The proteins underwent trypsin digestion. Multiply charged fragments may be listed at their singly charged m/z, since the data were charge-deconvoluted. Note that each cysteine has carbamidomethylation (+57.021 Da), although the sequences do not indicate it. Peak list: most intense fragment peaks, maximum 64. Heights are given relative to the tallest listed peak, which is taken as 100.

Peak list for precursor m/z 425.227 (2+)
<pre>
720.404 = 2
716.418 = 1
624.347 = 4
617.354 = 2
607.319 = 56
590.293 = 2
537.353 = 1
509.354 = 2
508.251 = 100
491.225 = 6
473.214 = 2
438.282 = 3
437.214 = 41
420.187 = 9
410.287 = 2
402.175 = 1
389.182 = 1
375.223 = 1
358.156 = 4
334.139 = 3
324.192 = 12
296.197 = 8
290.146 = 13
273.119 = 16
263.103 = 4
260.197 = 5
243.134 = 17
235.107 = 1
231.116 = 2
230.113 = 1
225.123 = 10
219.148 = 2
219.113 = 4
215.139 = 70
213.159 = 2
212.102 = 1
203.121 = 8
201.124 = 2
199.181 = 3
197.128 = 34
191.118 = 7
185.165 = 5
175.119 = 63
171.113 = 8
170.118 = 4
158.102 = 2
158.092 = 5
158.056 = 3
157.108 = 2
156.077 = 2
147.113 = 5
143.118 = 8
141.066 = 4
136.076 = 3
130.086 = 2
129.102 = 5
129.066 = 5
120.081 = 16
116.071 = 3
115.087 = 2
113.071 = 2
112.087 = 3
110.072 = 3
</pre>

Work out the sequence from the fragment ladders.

Converting the precursor at m/z 425.227 (2+) to neutral mass gives 848.439 Da.

y ions in order from the C-terminus, measured from water plus a proton (19.018):
y1 175.119: +156.101 = R
y2 290.146: +115.027 = D
y3 437.214: +147.068 = F
y4 508.251: +71.037 = A
y5 607.319: +99.068 = V
y6 720.404: +113.085 = L/I
Delta mass, final y ion to intact peptide (MH+): 129.04 = E

With a calculated mass of 848.439 Da, ELVAFDR is the matched peptide. Caveat: nothing in these steps tells L from I.

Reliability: 99%
Interpreted peaks:
508.251: y4
215.139: a2
175.119: y1
607.319: y5
437.214: y3
243.134: b2
120.081: imm(F)
273.119: y2-NH3
290.146: y2
324.192: b3-H2O
225.123: b2-H2O
420.187: y3-NH3
143.118: internal VA-CO
171.113: internal VA
191.118: internal AF-CO
491.225: y4-NH3
185.165: internal LV-CO
158.092: y1-NH3
263.103: internal FD
219.113: internal AF
334.139: internal AFD
112.087: imm(R-NH3)
720.404: y6
590.293: y5-NH3
213.159: internal LV
157.108: y1-H2O
235.107: internal FD-CO